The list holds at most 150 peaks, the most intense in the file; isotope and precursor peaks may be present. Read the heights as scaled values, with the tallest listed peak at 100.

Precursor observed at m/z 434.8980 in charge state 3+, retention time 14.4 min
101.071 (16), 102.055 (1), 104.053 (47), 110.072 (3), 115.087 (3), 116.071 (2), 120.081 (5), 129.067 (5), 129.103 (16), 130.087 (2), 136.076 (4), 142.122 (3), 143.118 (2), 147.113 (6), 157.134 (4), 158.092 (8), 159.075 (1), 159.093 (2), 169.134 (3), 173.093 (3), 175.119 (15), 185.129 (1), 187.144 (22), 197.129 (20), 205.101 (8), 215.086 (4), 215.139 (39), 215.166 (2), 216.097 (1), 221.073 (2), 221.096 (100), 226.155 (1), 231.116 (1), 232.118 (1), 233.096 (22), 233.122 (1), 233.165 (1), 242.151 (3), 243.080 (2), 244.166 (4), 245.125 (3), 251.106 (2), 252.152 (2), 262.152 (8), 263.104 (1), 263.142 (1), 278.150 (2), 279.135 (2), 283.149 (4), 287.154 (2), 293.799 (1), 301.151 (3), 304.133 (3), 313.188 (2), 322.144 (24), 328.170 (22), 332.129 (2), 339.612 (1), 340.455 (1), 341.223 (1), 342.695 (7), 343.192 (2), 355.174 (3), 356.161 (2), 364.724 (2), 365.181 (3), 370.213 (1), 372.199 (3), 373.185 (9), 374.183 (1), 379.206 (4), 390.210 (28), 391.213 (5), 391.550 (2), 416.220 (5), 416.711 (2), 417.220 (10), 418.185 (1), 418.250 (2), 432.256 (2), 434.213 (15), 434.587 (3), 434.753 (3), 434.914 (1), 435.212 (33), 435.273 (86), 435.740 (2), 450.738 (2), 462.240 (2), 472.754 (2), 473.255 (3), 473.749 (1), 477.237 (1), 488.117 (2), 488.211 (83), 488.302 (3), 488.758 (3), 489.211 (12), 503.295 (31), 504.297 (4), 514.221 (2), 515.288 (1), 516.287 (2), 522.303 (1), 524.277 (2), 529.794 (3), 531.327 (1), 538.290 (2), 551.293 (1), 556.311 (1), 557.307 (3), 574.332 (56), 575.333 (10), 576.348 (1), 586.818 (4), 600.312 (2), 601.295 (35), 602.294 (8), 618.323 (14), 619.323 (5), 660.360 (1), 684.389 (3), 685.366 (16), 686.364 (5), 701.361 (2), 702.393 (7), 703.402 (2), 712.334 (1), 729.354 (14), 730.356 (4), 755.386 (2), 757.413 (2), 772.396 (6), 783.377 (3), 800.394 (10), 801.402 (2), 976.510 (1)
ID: RESDLQALQSR 99%
Modified residues: none | Calculated monoisotopic mass: 1301.6688 Da | Mass error: +2.6 ppm | Cleavages seen: 8 of 10 | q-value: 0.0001 | From protein: GTP cyclohydrolase III (gch3, Q6M066) | Protein's organism: Methanococcus maripaludis | Neutral mass: 1301.672 Da
What each peak is: Imm-Q 101.07, Imm-E 102.06, int. AL-CO 157.13, y1-NH3 158.09, y1 175.12, int. AL 185.13, int. QS 216.10, int. LQ 242.15, y2-NH3 245.13, y4²⁺ 252.15, y2 262.15, b5²⁺ 301.15, int. LQA 313.19, y6-H2O²⁺ 342.70, b3-H2O 355.17, b3-NH3 356.16, b6²⁺ 365.18, y3-H2O 372.20, b3 373.19, y3 390.21, y3 13C 391.21, b4 488.21, b4 13C 489.21, y4 503.30, y4 13C 504.30, y5-NH3 557.31, y5 574.33, y5 13C 575.33, b5 601.30, b5 13C 602.29, y6-NH3 685.37, y6-NH3 13C 686.36, a6 701.36, y6 702.39, y6 13C 703.40, b6-NH3 712.33, b6 729.35, b6 13C 730.36, a7 772.40, b7 800.39, b7 13C 801.40
Looks chimeric with: MPVDSDKVGISR [z=3] - b3 328.17, y4 432.26, y5 531.33, y9 976.51

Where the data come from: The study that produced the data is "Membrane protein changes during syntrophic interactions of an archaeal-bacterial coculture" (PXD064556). The study's record names Nitratidesulfovibrio vulgaris str. Hildenborough and Methanococcus maripaludis S2. Sample details: treatment: monoculture; material: whole cells; medium: CCMA medium, anaerobic, 37 °C; time: stationary phase. Digestion: trypsin. Instrument: Orbitrap Exploris 480 (fragmentation by HCD).